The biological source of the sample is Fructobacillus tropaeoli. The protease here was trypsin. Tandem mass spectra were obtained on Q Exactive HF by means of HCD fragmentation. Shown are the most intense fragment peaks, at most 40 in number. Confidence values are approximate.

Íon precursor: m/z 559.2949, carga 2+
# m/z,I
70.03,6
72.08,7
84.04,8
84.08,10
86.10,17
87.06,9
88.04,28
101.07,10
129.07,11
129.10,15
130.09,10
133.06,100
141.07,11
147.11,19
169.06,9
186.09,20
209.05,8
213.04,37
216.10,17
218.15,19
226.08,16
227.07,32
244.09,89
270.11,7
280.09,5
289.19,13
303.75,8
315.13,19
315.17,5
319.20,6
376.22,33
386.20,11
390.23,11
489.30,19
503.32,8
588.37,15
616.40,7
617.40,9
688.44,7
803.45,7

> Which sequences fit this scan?
DQASQVISAAK (confident, 99%)

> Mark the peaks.
147.11 y1
218.15 y2
289.19 y3
376.22 y4
489.30 y5
588.37 y6
244.09 b2
315.13 b3
129.10 y1-H2O
130.09 y1-NH3
226.08 b2-H2O
227.07 b2-NH3
88.04 a1
216.10 a2
315.17 int. SQV
386.20 int. ASQV
72.08 immonium V
84.04 immonium Q-NH3
84.08 immonium K-NH3
86.10 immonium L/I
101.07 immonium Q

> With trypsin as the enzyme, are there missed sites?
None present.

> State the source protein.
ATP synthase subunit b (atpF, A0A3F3H4D5), residues 80 to 90.

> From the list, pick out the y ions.
y1, y2, y3, y4, y5 and y6.

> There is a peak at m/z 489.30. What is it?
m/z 489.30 = y5; the last 5 residues (ISAAK), charge 1+.